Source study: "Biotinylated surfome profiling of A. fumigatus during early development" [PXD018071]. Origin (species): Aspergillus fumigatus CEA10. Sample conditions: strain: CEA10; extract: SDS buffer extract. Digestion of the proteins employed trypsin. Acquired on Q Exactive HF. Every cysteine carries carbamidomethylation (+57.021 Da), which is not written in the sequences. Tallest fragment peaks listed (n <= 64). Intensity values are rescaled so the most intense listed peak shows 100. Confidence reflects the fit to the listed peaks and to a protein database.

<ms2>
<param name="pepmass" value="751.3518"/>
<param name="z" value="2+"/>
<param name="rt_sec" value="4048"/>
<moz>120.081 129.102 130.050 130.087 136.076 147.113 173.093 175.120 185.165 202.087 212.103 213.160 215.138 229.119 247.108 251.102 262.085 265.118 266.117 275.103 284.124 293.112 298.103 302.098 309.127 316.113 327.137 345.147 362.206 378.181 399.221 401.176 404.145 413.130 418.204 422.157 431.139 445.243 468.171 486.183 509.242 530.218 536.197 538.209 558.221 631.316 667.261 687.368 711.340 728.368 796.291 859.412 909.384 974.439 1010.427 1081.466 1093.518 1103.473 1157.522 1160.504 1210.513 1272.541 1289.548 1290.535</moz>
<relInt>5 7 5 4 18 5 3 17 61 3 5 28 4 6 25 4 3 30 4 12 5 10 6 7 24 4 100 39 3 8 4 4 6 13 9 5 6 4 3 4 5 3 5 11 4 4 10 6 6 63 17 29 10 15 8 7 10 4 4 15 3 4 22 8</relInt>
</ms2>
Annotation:
mz,ion
175.120,y1 +R
418.204,y3 +NE
631.316,y5 +NV
728.368,y6 +P
859.412,y7 +M
974.439,y8 +D
1103.473,y9 +E
1160.504,y10 +G
1289.548,y11 +E
213.160,b2 +IV
399.221,b4 +EG
401.176,y3-NH3
711.340,y6-NH3
185.165,a2
298.103,int. EGE-H2O
302.098,int. GED
316.113,int. EGE
431.139,int. EGED
Top hit: IVEGEDMPNVNER (very strong, 99%)
Modifications: none; Chemical formula: C61H100N18O24S; Precursor mass error: +0.8 ppm; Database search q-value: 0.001; From protein: ATP-dependent RNA helicase ded1 (ded1, Q4WP13); Position in protein: 373-385; Taxon: Aspergillus fumigatus; Order not fixed by the main ion series: I1-V2, N9-V10, N11-E12
Further peaks fit a co-eluting peptide: EYEATLEECCAK/2 at m/z 751.81, with y1 147.113, b2 293.112, y3 378.181, b3 422.157, y4 538.209, y6 796.291, y7 909.384, y8 1010.427, y9 1081.466, y10 1210.513